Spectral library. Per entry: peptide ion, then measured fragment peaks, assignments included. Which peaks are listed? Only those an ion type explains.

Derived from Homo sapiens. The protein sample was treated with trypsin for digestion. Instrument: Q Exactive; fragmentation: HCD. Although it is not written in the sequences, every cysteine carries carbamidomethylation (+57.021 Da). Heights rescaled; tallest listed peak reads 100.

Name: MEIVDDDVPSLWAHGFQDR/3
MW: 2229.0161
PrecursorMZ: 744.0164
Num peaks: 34
159.092 9 W immonium
167.082 5 internal PS-H2O
175.120 13 y1+
183.114 4 internal SL-H2O
185.093 6 internal PS
185.166 15 internal IV-CO
187.109 5 internal VD-CO
201.124 5 internal SL
213.161 8 internal IV
215.104 6 internal VD
215.140 10 internal EI-CO
231.062 9 internal DD
233.097 43 a2+
243.135 8 internal EI
261.092 100 b2+
280.166 7 internal PSL-H2O
298.178 6 internal PSL
330.131 6 internal VDD
346.089 32 internal DDD
374.176 27 b3+
445.159 24 internal VDDD
508.741 4 y8++
565.278 7 y4+
622.297 22 y5+
657.325 52 y11++
692.354 4 internal PSLWAH
706.860 10 y12++
759.355 24 y6+
830.393 26 y7+
928.935 7 y16++
1016.472 23 y8+
1129.554 5 y9+
1216.589 8 y10+
1313.644 57 y11+
Posterior probability: 0.99

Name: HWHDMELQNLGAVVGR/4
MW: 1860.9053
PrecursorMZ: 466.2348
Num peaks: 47
143.118 3 internal LG-CO
158.093 8 y1-NH3+
171.113 3 internal LG
175.119 15 y1+
200.139 2 internal NL-CO
215.115 9 y2-NH3+
215.643 3 y4++
225.099 2 internal HD-CO
228.135 12 internal NL
232.141 15 y2+
242.151 4 internal LQ
243.110 6 internal QN
253.094 2 internal HD
288.620 12 b4++
296.150 3 a2+
314.183 9 y3-NH3+
324.146 9 b2+
331.209 40 y3+
354.140 8 b5++
356.194 3 internal LQN
409.656 2 b6-H2O++
418.661 44 b6++
430.278 32 y4+
443.195 5 b3-H2O+
461.207 11 b3+
475.204 31 b7++
501.316 22 y5+
513.178 5 internal HDME
530.229 2 b8-H2O++
530.724 4 b8-NH3++
539.233 29 b8++
558.337 100 y6+
576.232 11 b4+
587.251 3 b9-H2O++
587.743 7 b9-NH3++
596.255 20 b9++
644.284 3 b10-NH3++
671.421 4 y7+
672.791 3 b11-NH3++
707.274 6 b5+
808.321 3 a6+
818.302 2 b6-H2O+
836.315 29 b6+
921.400 4 a7+
931.389 3 b7-H2O+
949.400 19 b7+
1077.462 6 b8+
Posterior probability: 0.99

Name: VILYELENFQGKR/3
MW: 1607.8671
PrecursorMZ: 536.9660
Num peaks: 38
136.076 87 Y immonium
175.120 31 y1+
185.166 100 a2+
199.181 7 internal IL-CO
213.161 46 b2+
215.140 13 internal EL-CO
225.124 4 internal EL-H2O
227.176 5 internal IL
243.135 8 internal EL
249.161 57 internal LY-CO
265.119 20 internal YE-CO
277.156 32 internal LY
293.114 28 internal YE
326.245 4 b3+
360.237 15 y3+
375.207 4 y6++
406.199 25 internal LYE
430.724 4 y7-H2O++
439.730 5 y7++
488.298 15 y4+
496.272 23 y8++
519.285 4 internal ILYE
551.787 15 y9-H2O++
560.794 22 y9++
633.814 4 y10-NH3++
635.365 19 y5+
642.325 34 y10++
698.867 32 y11++
732.380 8 y6-NH3+
749.407 44 y6+
860.437 4 y7-H2O+
861.426 9 y7-NH3+
878.451 50 y7+
991.535 50 y8+
1102.568 7 y9-H2O+
1103.562 8 y9-H2O+ isotope
1120.578 39 y9+
1283.643 10 y10+
Posterior probability: 0.99

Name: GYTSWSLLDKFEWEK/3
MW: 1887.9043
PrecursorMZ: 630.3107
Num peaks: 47
129.103 21 y1-H2O+
130.087 8 y1-NH3+
136.076 84 Y immonium
147.113 13 y1+
159.092 43 W immonium
161.092 6 internal TS-CO
171.077 5 internal TS-H2O
173.129 12 internal SL-CO
189.088 4 internal TS
193.098 100 a2+
201.124 9 internal SL
221.093 20 b2+
244.130 9 internal DK
246.125 12 internal SW-CO
256.109 6 internal SW-H2O
258.145 8 y2-H2O+
274.120 15 internal SW
276.159 6 y2+
277.118 4 internal FE
304.130 5 b3-H2O+
316.129 5 internal EW
322.141 6 b3+
343.141 7 internal SWS-H2O
357.212 4 internal LDK
361.152 7 internal SWS
369.193 6 internal WSL-H2O
387.205 4 internal WSL
433.725 4 y6++
462.240 15 y3+
491.239 8 y7++
547.782 5 y8++
591.279 9 y4+
604.326 5 y9++
647.840 9 y10++
738.348 25 y5+
740.878 6 y11++
741.378 7 y11++ isotope
777.357 4 b7-H2O+
784.397 5 y12++
834.916 5 y13++
835.411 7 y13++ isotope
866.442 16 y6+
964.449 4 y7-NH3+
981.470 47 y7+
1094.554 25 y8+
1207.633 8 y9+
1294.673 13 y10+
Posterior probability: 0.99

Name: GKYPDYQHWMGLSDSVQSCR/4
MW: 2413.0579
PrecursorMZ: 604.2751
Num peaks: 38
136.076 9 Y immonium
158.093 3 y1-NH3+
159.093 5 W immonium
169.098 3 b2-NH3+
171.114 3 internal GL
175.120 14 y1+
186.125 20 b2+
203.067 4 internal SD
213.088 3 internal PD
266.620 10 y4-H2O++
275.625 3 y4++
318.125 5 y2-NH3+
325.157 3 y5++
331.178 13 b3-H2O+
335.151 7 y2+
349.189 19 b3+
422.183 44 y3+
504.207 3 internal PDYQ
532.232 13 y4-H2O+
533.217 22 y4-NH3+
550.243 100 y4+
588.270 2 b9++
641.268 5 internal PDYQH
649.311 9 y5+
653.786 3 b10++
682.298 9 b11++
736.343 7 y6+
738.842 7 b12++
773.360 2 b13-H2O++
782.356 4 b13++
827.350 6 internal PDYQHW
839.870 5 b14++
840.370 6 b14++ isotope
851.370 3 y7+
852.381 3 y7+ isotope
874.382 5 b15-H2O++
883.384 4 b15++
989.453 4 b8+
Posterior probability: 0.99

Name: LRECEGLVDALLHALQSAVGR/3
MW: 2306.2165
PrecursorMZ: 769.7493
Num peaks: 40
175.120 7 y1+
181.109 3 internal HA-CO
209.104 14 internal HA
232.141 4 y2+
251.152 7 internal LH
253.166 4 b2-NH3+
286.142 3 internal VDA
322.188 4 internal LHA
402.246 8 y4+
429.713 7 b7++
435.273 2 internal ALLH
469.764 57 y9++
479.246 3 b8++
489.281 16 y5+
526.309 10 y10++
536.760 24 b9++
572.278 19 b10++
599.327 4 y6-H2O+
600.316 3 y6-NH3+
617.338 33 y6+
618.359 20 y12++
628.822 7 b11++
688.313 3 b5+
730.423 69 y7+
745.334 10 b6+
753.893 27 b13++
764.077 10 precursor-NH3+++
789.412 26 b14++
801.460 100 y8+
845.952 9 b15++
858.412 20 b7+
909.980 4 b16++
938.521 87 y9+
953.507 3 b17++
1051.603 23 y10+
1072.514 45 b9+
1143.554 36 b10+
1256.638 32 b11+
1350.739 3 y13+
1369.718 56 b12+
Posterior probability: 0.99